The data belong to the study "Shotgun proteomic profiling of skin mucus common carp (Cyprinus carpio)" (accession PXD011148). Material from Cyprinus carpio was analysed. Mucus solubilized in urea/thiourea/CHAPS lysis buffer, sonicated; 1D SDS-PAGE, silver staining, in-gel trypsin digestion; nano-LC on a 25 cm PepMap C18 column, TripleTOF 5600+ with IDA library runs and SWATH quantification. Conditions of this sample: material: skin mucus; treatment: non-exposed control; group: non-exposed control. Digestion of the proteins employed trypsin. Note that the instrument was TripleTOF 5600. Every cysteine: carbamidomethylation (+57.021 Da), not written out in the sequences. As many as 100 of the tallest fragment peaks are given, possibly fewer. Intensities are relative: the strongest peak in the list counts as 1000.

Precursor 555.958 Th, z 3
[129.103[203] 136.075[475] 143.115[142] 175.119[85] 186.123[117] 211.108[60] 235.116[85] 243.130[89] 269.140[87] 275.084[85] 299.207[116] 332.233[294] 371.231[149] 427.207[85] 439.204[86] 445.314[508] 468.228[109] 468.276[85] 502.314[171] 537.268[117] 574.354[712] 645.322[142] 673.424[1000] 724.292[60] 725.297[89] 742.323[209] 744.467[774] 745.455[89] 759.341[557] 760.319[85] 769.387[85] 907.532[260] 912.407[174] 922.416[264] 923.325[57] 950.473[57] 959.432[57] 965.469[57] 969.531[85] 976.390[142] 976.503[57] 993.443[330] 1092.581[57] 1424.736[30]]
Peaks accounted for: {"y3 +GKK": 332.233, "y4 +L": 445.314, "y5 +E": 574.354, "y6 +V": 673.424, "y7 +A": 744.467, "y8 +Y": 907.532, "y13++": 769.387, "b3 +KLE": 371.231, "b6 +NCN": 759.341, "b7 +Y": 922.416, "b8 +A": 993.443, "y1-H2O": 129.103, "b6-NH3": 742.323, "internal-GK": 186.123, "internal-LGK": 299.207, "immonium Y": 136.075}
Best candidate: KLENCNYAVELGKK
P(correct): 99%
Modified residues: only the fixed ones
Chemical formula: C72H120N20O23S
Share of listed intensity explained: 71%
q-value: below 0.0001
Observed mass: 1664.852 Da
Residues whose order the peaks leave open: L2-E3, N4-N6, G12-K14